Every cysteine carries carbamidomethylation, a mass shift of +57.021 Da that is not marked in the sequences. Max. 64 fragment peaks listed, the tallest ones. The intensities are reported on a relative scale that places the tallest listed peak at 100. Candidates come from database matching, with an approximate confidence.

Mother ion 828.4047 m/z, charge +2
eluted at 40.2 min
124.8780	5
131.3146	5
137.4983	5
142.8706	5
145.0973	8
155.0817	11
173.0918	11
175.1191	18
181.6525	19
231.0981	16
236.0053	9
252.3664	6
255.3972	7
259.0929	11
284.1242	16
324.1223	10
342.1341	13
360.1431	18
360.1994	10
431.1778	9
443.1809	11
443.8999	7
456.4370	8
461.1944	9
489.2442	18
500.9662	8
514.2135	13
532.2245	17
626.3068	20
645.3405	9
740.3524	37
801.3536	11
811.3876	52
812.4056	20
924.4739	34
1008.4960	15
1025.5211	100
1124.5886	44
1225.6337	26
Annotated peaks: y9 1025.52, y7 811.39, y10 1124.59, y6 740.35, y8 924.47, y11 1225.63, y5 626.31, y1 175.12, y4 489.24, internal-TEE 360.14, b5 532.22, internal-TE 231.10, b3-H2O 284.12, y9-NH3 1008.50, b5-H2O 514.21, internal-TEE-H2O 342.13, b2-H2O 155.08, b2 173.09, internal-EE 259.09, y3 360.20, b4 431.18, a2 145.10
Best match: ATEETVTLANHEANR
Match confidence: 0.99
Runners-up: none
Calculated monoisotopic mass: 1654.7911 Da
Precursor mass error: +2.3 ppm
Explained intensity: 77%
Backbone bonds with an ion: 11 of 14
Protein match: Probable chromosome-partitioning protein ParB (parB, P9WIJ9)
Protein's organism: Mycobacterium tuberculosis

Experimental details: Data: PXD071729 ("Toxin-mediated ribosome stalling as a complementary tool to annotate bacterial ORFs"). The sample is from Mycobacterium tuberculosis H37Rv. Proteins were digested with trypsin. The data come from Orbitrap Eclipse.